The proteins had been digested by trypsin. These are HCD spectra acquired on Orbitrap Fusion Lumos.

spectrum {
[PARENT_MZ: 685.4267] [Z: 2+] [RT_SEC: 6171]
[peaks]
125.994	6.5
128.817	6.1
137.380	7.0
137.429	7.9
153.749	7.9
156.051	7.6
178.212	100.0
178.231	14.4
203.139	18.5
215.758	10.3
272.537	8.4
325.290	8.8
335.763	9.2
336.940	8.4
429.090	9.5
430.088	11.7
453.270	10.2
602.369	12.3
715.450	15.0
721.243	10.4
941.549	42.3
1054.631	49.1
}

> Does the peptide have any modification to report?
Yes; a diglycine remnant of ubiquitin on K3.

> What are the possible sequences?
1. LVK[+114.0429]FLPEILAL, 0.99

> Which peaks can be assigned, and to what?
mz,ion
203.139,y2 +AL
602.369,b4
715.450,b5 +L
941.549,b7 +PE
1054.631,b8 +I
453.270,internal LPEI